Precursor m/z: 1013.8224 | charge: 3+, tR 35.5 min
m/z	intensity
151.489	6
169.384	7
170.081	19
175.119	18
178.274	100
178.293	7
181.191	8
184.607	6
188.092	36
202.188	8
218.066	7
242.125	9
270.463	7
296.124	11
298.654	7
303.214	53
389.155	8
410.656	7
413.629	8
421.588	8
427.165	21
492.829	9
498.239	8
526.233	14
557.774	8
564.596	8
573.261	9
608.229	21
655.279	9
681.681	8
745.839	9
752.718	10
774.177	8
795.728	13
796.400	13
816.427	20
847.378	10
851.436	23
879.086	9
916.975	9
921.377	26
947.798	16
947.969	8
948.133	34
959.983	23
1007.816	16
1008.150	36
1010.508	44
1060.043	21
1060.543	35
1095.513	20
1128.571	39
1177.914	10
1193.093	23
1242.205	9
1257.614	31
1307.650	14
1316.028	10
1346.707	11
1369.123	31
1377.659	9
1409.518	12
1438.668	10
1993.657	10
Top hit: [Gln->pyro-Glu]-QSPMVEEHVTSAEERPIVADSFAQDKR, probability 99%
Calculated monoisotopic mass: 3038.4404 Da
Protein match: Chromosome segregation in meiosis protein 3 (CSM3, Q04659)
Protein positions: 155-181
Taxon: Saccharomyces cerevisiae
Measured neutral mass: 3038.445 Da
Fragment matches: [(175.119, "y1+"), (303.214, "y2+"), (851.436, "y7+"), (1346.707, "y12+"), (816.427, "y14++"), (959.983, "y17++"), (1010.508, "y18++"), (1060.043, "y19++"), (1128.571, "y20++"), (1193.093, "y21++"), (1257.614, "y22++"), (947.798, "y25+++"), (296.124, "b3+"), (427.165, "b4+"), (526.233, "b5+"), (655.279, "b6+"), (921.377, "b8+"), (847.378, "b15++"), (1369.123, "b25++"), (498.239, "a5+"), (1007.816, "p-H2O+++"), (1008.150, "p-NH3+++"), (948.133, "y25+++ iso1"), (1060.543, "y19++ iso1")]

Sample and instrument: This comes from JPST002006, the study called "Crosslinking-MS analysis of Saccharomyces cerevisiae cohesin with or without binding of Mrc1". organism=Saccharomyces cerevisiae. Crosslinking mass spectrometry of purified Saccharomyces cerevisiae cohesin mixed with the replication fork factors Tof1-Csm3 and Chl1, with or without Mrc1, was used to map direct protein contacts between replisome components and cohesin. Crosslinked peptides were enriched by size exclusion chromatography fractionation before LC-MS. The sample: material: purified proteins (cohesin, Tof1-Csm3, Chl1); treatment: with Mrc1; extract: size exclusion chromatography crosslink enrichment; fraction: SEC fraction 7. For digestion, trypsin was used. These spectra were measured on Orbitrap Fusion Lumos.